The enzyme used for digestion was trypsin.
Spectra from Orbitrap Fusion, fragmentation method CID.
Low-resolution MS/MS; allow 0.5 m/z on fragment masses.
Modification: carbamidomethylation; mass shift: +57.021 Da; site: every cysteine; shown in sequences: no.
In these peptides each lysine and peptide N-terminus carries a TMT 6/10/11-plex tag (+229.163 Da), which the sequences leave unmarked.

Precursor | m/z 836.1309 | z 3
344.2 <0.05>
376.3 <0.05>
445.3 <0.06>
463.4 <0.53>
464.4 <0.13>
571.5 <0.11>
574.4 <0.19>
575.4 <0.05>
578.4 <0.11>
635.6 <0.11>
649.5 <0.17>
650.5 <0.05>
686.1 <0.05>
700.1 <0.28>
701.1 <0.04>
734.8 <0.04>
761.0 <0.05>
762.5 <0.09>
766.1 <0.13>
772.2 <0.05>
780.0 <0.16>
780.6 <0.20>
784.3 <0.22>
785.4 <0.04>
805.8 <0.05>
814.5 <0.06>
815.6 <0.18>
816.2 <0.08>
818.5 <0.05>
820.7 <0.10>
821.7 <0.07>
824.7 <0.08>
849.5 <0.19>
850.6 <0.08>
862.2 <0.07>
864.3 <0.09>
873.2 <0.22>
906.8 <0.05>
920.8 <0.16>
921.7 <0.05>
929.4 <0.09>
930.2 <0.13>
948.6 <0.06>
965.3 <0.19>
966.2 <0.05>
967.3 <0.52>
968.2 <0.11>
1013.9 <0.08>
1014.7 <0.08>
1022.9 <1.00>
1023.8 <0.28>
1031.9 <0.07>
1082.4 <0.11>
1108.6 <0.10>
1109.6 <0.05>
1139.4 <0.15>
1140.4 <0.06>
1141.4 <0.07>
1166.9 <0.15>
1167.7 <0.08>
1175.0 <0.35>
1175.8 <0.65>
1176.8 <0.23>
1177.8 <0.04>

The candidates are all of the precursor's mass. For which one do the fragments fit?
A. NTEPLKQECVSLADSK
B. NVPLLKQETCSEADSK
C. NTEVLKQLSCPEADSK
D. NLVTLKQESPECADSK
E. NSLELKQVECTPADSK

Final answer: A, NTEPLKQECVSLADSK.

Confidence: confident
Ions assigned: 344.2 b1, 376.3 y1, 463.4 y2, 464.4 y2 M+1, 571.5 b6²⁺, 574.4 b3, 575.4 b3 M+1, 578.4 y3, 635.6 b7²⁺, 649.5 y4, 650.5 y4 M+1, 700.1 b8²⁺, 762.5 y5, 780.0 b9²⁺, 820.7 b10-H2O²⁺, 849.5 y6, 850.6 y6 M+1, 862.2 y11²⁺, 873.2 b11²⁺, 929.4 b12²⁺, 948.6 y7, 965.3 b13²⁺, 967.3 y13²⁺, 1022.9 b14²⁺, 1031.9 y14²⁺, 1082.4 y15²⁺, 1108.6 y8, 1109.6 y8 M+1